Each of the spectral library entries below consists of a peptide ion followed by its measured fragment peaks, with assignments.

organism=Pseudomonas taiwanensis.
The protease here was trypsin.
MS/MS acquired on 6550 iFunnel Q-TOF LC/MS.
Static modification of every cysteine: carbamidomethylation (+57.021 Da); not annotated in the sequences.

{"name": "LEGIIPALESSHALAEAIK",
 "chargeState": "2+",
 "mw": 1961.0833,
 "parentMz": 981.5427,
 "peaks": [[72.080, 18], [86.096, 62, "imm. L/I"], [110.070, 8, "imm. H"], [136.075, 20], [143.117, 7], [147.111, 14, "y1"], [187.071, 8, "int(EG)"], [215.137, 15, "a2"], [227.171, 8], [243.132, 17, "b2"], [248.149, 7], [260.196, 7, "y2"], [284.195, 15, "int(GII)"], [294.178, 7], [300.154, 47, "b3"], [301.152, 7], [368.220, 7], [385.244, 41, "a4"], [395.229, 6, "b4-18"], [397.281, 6], [398.273, 9], [411.225, 12, "int(PALE)"], [413.238, 100, "b4"], [479.200, 8], [488.283, 9], [498.326, 19, "a5"], [502.209, 7], [515.264, 8], [526.323, 49, "b5"], [531.310, 7, "y5"], [589.288, 9], [595.386, 8], [635.347, 10], [694.410, 15, "b7"], [698.378, 7], [715.432, 9, "y7"], [718.887, 59, "y14^2+"], [720.319, 11], [775.434, 18, "y15^2+"], [777.384, 7], [823.456, 7, "y16-17^2+"], [832.007, 8], [832.461, 6], [833.596, 7], [843.103, 6], [845.865, 6], [860.490, 10, "y17^2+"], [921.415, 11], [950.464, 8], [956.813, 7], [964.048, 7], [973.540, 13], [976.022, 14], [983.150, 9], [983.558, 29], [984.500, 20], [985.031, 11], [985.479, 13], [1037.572, 10], [1155.599, 11, "y11"], [1184.583, 7], [1218.541, 6], [1268.689, 9, "y12"], [1436.773, 55, "y14"]]}
Match confidence: almost certain, 99%

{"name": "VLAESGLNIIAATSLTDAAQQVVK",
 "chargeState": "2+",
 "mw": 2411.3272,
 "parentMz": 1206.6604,
 "peaks": [[86.097, 30, "imm. L/I"], [147.113, 28, "y1"], [175.114, 29], [214.119, 14], [246.182, 39, "y2"], [257.117, 22], [314.162, 17], [430.163, 15], [440.214, 16], [469.243, 20], [473.285, 47], [483.266, 15], [484.201, 22], [500.268, 32, "b5"], [553.332, 23], [557.289, 15, "b6"], [601.365, 26, "y5"], [653.781, 20], [670.376, 15, "b7"], [672.400, 24, "y6"], [714.381, 18], [727.389, 15], [729.423, 15], [743.431, 35, "y7"], [756.425, 23, "a8"], [784.412, 22, "b8"], [789.870, 15], [798.431, 15], [860.479, 21], [875.872, 15], [897.505, 76, "b9"], [942.481, 19, "y9-17"], [959.504, 21, "y9"], [1001.073, 16], [1010.584, 53, "b10"], [1039.066, 22], [1052.145, 15], [1068.601, 25], [1071.452, 26], [1073.597, 17], [1079.904, 14], [1081.620, 29, "b11"], [1086.927, 27], [1101.780, 22], [1117.851, 17], [1126.060, 16], [1131.581, 17], [1142.620, 18], [1152.647, 42, "b12"], [1159.628, 34, "y11"], [1180.552, 17], [1191.515, 30], [1197.667, 28, "prec-18^2+"], [1198.658, 30], [1208.556, 20], [1209.081, 100], [1209.599, 55], [1210.276, 24], [1260.669, 28, "y12"], [1331.712, 27, "y13"], [1333.723, 21], [1384.716, 15, "y14-18"], [1402.743, 47, "y14"], [1411.609, 19]]}
Match confidence: almost certain, 99%